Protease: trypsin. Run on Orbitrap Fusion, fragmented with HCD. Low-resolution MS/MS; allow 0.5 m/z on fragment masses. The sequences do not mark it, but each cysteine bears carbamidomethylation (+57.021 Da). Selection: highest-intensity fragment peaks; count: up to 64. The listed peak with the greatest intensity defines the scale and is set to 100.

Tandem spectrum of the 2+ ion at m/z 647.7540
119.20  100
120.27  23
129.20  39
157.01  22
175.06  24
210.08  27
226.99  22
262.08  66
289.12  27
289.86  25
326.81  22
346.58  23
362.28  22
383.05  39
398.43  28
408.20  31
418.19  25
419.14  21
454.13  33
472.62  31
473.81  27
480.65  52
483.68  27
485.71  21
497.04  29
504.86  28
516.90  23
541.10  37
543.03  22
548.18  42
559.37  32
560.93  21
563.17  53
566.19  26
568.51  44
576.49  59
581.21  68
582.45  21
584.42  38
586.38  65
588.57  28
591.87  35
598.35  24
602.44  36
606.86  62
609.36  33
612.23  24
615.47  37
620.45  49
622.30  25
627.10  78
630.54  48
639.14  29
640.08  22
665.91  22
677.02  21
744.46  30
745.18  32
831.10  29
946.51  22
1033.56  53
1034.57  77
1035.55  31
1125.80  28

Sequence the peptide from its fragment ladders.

The 2+ precursor at m/z 647.7540 corresponds to a neutral mass of 1293.493 Da.

Take water plus a proton (19.018) as the start and read the y series from the C-terminus:
y1 175.06: +156.04 = R
y2 289.12: +114.06 = N
y3 418.19: +129.07 = E
y4 581.21: +163.02 = Y
y5 744.46: +163.25 = Y
y7 946.51: +202.05 = a gap that fits A + M, or D + S, or T + T (order open)
y8 1033.56: +87.05 = S
Last y ion to MH+: 260.94 = a gap that fits C(+57.02) + T, or F + N, or M(+15.99) + N (order open)

Together the steps give (260.94 Da)S(202.05 Da)YYENR, with each open stretch written as its mass.

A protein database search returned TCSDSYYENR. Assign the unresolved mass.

260.94: TC[+57.0215], 261.078 by calculation
202.05: DS, 202.059 by calculation
The whole peptide comes to 1293.493 Da, against 1293.493 measured.

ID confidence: confident, 99%
Ion assignments: y_1-H2O = 157.01, y_1 = 175.06, b_2 = 262.08, y_2 = 289.12, y_3 = 418.19, y_4 = 581.21, y_5 = 744.46, y_7 = 946.51, y_8 = 1033.56